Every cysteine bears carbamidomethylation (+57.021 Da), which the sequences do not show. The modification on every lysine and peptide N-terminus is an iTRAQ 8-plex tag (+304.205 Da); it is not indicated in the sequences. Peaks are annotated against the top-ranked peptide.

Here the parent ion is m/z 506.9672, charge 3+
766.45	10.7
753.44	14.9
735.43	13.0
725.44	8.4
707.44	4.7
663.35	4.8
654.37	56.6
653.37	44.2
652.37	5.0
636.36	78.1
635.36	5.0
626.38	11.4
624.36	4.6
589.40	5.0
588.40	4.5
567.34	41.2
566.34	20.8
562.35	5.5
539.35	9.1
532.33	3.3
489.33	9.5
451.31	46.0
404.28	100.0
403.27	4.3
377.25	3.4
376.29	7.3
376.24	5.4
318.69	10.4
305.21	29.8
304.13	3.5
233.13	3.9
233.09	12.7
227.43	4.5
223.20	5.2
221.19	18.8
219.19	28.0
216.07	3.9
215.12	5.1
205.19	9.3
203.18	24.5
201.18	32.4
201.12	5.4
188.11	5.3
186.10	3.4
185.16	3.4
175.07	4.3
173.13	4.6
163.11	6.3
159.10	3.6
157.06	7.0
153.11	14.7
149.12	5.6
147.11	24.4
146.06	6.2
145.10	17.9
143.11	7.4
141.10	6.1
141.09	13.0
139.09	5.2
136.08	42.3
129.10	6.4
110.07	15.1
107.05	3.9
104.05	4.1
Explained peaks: {"136.08": "Y immonium", "173.13": "internal LS-CO", "201.12": "internal LS", "305.21": "whole tag", "376.29": "a1", "404.28": "b1", "451.31": "y1", "539.35": "a2", "566.34": "y2", "567.34": "b2", "626.38": "a3", "635.36": "y3-H2O", "636.36": "b3-H2O", "653.37": "y3", "654.37": "b3", "725.44": "a4", "735.43": "b4-H2O", "753.44": "b4", "766.45": "y4"}
Suggested sequence: VYSVLSDK
Certainty: confident
Modifications: only the fixed ones
Calculated monoisotopic mass: 1517.8915 Da
Error: -7.7 ppm
Matched intensity: 59%
Cleavages seen: 7 of 7
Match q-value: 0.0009
From protein: DnaJ homolog subfamily C member 9 (DNAJC9, A0A452DKD3)
Protein's organism: Capra hircus
Measured neutral mass: 1517.880 Da
Order not fixed by the main ion series: none

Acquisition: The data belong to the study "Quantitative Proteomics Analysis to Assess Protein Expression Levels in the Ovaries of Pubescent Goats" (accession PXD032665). Species of origin: Capra hircus. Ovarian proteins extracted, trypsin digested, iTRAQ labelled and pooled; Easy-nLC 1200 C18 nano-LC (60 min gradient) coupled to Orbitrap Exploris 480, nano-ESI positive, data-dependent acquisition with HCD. Sample details: strain: Anhui white goat; material: ovary; itraq mix: prepubertal and pubertal ovaries. Enzyme used for proteolysis: trypsin.